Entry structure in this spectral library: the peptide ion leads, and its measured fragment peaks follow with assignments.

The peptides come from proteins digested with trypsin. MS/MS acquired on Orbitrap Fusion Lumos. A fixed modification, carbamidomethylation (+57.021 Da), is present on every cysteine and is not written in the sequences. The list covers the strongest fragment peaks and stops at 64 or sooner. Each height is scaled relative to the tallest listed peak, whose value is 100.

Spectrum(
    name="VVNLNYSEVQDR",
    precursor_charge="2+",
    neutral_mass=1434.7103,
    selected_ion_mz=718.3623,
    peakList={
    128.933: 3,
    129.102: 6,
    136.076: (5, "Y immonium"),
    148.415: 5,
    148.432: 44,
    148.454: 9,
    171.149: (32, "a2"),
    175.119: (12, "y1"),
    178.268: 7,
    200.139: (15, "int. NL-CO"),
    214.118: (6, "int. VN"),
    228.133: (12, "int. NL"),
    290.152: 5,
    313.187: (28, "b3"),
    327.202: (7, "int. VNL"),
    336.568: 6,
    354.187: 5,
    397.281: 23,
    517.273: (12, "y4"),
    733.346: (53, "y6"),
    795.903: 10,
    896.405: (39, "y7"),
    993.417: (10, "y8-NH3"),
    1010.451: (100, "y8"),
    1123.532: (34, "y9"),
    1220.559: (15, "y10-NH3"),
    1237.584: (46, "y10"),
    1238.566: 17
}
)
Reliability: secure, 99%

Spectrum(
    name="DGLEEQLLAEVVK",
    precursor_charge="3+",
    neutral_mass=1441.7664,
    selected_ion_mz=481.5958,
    peakList={
    129.102: (12, "y1-H2O"),
    130.246: 13,
    148.427: 47,
    148.468: 14,
    159.183: 14,
    171.011: 15,
    191.966: 15,
    197.130: 14,
    201.087: (18, "int. AE"),
    205.981: 17,
    241.081: 29,
    246.180: (45, "y2"),
    258.142: (21, "a3"),
    279.883: 15,
    286.141: (31, "b3"),
    300.155: (42, "int. GLE"),
    329.008: 21,
    345.250: (44, "y3"),
    385.246: 20,
    385.840: 18,
    396.620: 6,
    413.245: 21,
    415.181: (20, "b4"),
    474.296: (29, "y4"),
    518.615: 23,
    544.221: (31, "b5"),
    545.328: (69, "y5"),
    658.412: (93, "y6"),
    791.232: 100,
    792.252: 36,
    1296.405: 33
}
)
Reliability: secure, 99%